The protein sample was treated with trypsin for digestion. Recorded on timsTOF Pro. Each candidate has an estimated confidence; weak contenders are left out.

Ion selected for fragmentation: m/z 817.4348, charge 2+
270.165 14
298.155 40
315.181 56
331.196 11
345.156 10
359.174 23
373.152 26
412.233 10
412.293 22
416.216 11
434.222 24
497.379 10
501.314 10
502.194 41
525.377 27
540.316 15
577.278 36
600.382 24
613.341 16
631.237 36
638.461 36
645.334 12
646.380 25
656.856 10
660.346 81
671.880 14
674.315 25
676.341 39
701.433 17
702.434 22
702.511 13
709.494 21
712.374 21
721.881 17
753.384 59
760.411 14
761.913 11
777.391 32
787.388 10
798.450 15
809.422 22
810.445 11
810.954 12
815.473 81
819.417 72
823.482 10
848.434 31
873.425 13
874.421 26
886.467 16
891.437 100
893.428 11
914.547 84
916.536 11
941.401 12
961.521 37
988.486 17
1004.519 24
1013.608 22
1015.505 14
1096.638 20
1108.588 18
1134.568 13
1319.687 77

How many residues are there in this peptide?
Residue count: 14.

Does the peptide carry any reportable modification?
No modification to report.

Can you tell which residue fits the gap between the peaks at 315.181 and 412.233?
That is a gap of 97.052, so it matches proline (P) (residue mass 97.053).

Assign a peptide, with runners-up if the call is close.
KWPNFISDIVEASK 99%

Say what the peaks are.
434.222 → y(4)
646.380 → y(6)
848.434 → y(8)
961.521 → y(9)
1108.588 → y(10)
1319.687 → y(12)
660.346 → y(12)(2+)
753.384 → y(13)(2+)
315.181 → b(2)
412.233 → b(3)
988.486 → b(8)
416.216 → y(4)-18
298.155 → b(2)-17
359.174 → int. PNF
674.315 → int. PNFISD

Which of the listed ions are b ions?
b2, b3 and b8.

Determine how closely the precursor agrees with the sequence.
The m/z calculates to 817.4329, so the error is +2.4 ppm.